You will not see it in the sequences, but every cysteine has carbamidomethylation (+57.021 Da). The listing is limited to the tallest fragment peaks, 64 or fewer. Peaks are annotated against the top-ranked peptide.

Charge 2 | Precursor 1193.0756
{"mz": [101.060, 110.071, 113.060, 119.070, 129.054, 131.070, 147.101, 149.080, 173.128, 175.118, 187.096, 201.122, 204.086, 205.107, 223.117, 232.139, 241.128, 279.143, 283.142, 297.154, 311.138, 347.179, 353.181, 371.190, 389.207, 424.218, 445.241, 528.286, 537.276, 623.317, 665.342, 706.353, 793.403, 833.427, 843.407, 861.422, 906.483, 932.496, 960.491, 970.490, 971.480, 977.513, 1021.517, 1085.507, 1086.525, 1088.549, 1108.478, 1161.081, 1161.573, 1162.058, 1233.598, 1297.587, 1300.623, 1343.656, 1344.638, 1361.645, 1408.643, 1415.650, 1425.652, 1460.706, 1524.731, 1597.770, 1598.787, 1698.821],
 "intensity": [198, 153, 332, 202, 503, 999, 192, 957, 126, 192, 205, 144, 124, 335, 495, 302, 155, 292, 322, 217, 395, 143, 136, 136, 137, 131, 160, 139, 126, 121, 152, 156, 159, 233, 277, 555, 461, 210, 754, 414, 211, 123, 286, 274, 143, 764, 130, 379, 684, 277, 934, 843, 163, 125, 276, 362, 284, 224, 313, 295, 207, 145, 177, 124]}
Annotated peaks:
| m/z | ion |
|---|---|
| 175.118 | y1 +R |
| 232.139 | y2 +G |
| 970.490 | y9 |
| 1085.507 | y10 +D |
| 1297.587 | y12 +PD |
| 1425.652 | y13 +Q |
| 1524.731 | y14 +V |
| 311.138 | b2 +YF |
| 424.218 | b3 +L |
| 623.317 | b5 +QA |
| 861.422 | b7 +TH |
| 960.491 | b8 +V |
| 1088.549 | b9 +Q |
| 1300.623 | b11 +PD |
| 1415.650 | b12 +D |
| 528.286 | y5-CH4SO |
| 665.342 | y6-CH4SO |
| 793.403 | y8-CH4SO |
| 906.483 | y9-CH4SO |
| 1021.517 | y10-CH4SO |
| 1233.598 | y12-CH4SO |
| 1361.645 | y13-CH4SO |
| 1408.643 | y13-NH3 |
| 1597.770 | y15-CH4SO |
| 1698.821 | y16-CH4SO |
| 706.353 | b6-H2O |
| 843.407 | b7-H2O |
| 283.142 | a2 |
| 833.427 | a7 |
| 932.496 | a8 |
| 110.071 | H immonium |
| 1598.787 | y15-CH4SO M+1 |
Ranked matches: {"YFLQATHVQPDDIGAHM[+15.9949]NVGR": "near certain, 99%"}
Modifications: oxidation on M17; Mass error: +1.5 ppm; Explained intensity: 53%; From protein: Protein O-mannosyl-transferase TMTC3 (TMTC3, Q6ZXV5); Protein's organism: Homo sapiens; Neutral mass: 2384.137 Da; Order not fixed by the main ion series: Y1-F2, Q4-A5, T6-H7, P10-D11, I13-V19

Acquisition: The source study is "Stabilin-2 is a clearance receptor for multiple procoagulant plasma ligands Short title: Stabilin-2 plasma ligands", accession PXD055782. Species: Homo sapiens. Streptavidin bead pull-down of biotinylated proteins, on-bead DTT reduction, chloroacetamide alkylation, trypsin digestion, C18 desalting; nano-LC on 50 cm PepMap C18, 180 min gradient, Q Exactive HF data-dependent MS/MS. Sample conditions: material: cultured cells incubated with human plasma; treatment: human plasma and biotin (TurboID proximity labeling); extract: streptavidin pull-down of biotinylated proteins. The protein sample was treated with trypsin for digestion. The experiment used HCD for fragmentation.